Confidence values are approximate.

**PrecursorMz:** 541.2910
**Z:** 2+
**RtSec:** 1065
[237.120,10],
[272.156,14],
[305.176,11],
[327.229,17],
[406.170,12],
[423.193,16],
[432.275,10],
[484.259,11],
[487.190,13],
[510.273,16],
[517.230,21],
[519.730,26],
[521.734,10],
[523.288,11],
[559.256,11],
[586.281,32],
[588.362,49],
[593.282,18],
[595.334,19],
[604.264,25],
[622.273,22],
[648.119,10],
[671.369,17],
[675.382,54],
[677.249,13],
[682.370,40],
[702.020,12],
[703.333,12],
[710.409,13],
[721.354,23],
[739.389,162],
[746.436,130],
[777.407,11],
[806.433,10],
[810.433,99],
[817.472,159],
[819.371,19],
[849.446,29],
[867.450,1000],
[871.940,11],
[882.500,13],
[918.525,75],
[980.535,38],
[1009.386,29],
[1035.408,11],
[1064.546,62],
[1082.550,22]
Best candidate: TLGAGSYSVVK
Est. probability: 0.99
Calculated mass: 1080.5815 Da; Precursor error: -13.0 ppm; Share of listed intensity explained: 58%; Bond coverage: 7 of 10; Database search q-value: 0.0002; Protein match: Protein kinase domain-containing protein (PDIGIT_LOCUS12050, A0A9W4XNX8); Position in protein: 28-38
Peak labels: 272.156 [b3], 432.275 [y4], 595.334 [y5], 682.370 [y6], 739.389 [y7], 810.433 [y8], 849.446 [y9-H2O], 867.450 [y9], 980.535 [y10]

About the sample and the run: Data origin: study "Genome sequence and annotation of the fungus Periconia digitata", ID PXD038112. Organism(s): Periconia digitata. Sample details: strain: Y3 (CNCM I-4278); material: mycelium. Peptides were generated by digestion with trypsin. Instrument: timsTOF Pro.